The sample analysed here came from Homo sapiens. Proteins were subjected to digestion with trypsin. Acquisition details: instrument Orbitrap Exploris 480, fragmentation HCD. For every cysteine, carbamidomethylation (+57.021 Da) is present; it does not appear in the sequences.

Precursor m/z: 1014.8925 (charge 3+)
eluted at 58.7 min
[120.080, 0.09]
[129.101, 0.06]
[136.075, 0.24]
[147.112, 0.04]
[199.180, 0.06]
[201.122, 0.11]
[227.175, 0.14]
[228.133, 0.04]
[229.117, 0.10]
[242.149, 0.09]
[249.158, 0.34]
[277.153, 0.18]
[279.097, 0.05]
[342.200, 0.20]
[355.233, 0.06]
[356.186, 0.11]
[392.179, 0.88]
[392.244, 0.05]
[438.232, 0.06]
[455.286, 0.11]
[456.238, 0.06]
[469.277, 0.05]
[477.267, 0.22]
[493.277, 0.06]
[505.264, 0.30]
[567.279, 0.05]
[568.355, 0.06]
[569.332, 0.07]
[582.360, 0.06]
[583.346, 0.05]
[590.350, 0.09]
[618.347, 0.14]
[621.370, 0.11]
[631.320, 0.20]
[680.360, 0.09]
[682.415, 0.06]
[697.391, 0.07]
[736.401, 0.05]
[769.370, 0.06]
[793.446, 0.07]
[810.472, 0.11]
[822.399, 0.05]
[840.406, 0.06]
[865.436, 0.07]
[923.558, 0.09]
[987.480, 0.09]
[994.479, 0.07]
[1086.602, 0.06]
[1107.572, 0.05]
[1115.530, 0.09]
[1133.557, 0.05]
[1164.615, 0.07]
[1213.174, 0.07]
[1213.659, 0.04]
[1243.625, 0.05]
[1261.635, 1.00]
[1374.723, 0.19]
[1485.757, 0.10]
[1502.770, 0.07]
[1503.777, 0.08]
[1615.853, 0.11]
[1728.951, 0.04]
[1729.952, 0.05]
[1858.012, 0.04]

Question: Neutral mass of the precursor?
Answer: Mass (neutral) 3041.656 Da, computed as (m/z − 1.00728) × 3.

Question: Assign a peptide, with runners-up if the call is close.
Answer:
1. LYDIILQNLVELLQLPGLEEDKAFQK (confidence 0.99)

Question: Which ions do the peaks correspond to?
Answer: 1261.635: y(11)+, 392.179: b(3)+, 249.158: a(2)+, 505.264: b(4)+, 136.075: imm. Y, 477.267: a(4)+, 342.200: int. DII, 631.320: y(11)++, 1374.723: y(12)+, 277.153: b(2)+, 227.175: int. II, 618.347: b(5)+, 621.370: y(5)+, 455.286: int. DIIL, 201.122: int. DI-CO, 1615.853: y(14)+, 229.117: int. DI, 1485.757: y(13)-NH3+, 242.149: int. LQ, 120.080: imm. F, 590.350: a(5)+, 1503.777: y(13)+ 13C, 865.436: y(7)+, 994.479: y(8)+, 1213.174: y(21)++, 1502.770: y(13)+, 199.180: int. II-CO, 355.233: int. ILQ, 129.101: y(1)-H2O+, 493.277: y(4)+, 1086.602: b(9)+, 469.277: int. ILQN, 279.097: int. YD, 1107.572: y(9)+, 1729.952: y(15)+ 13C, 1243.625: y(11)-H2O+, 736.401: y(6)+, 147.112: y(1)+, 1858.012: y(16)+, 1728.951: y(15)+, 228.133: int. NL

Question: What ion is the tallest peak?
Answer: The peak at m/z 1261.635 is assigned to y(11)+, which represents the last 11 residues (PGLEEDKAFQK), charge 1+.

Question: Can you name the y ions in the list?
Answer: y1, y4, y5, y6, y7, y8, y9, y11, y12, y13, y14, y15, y16 and y21.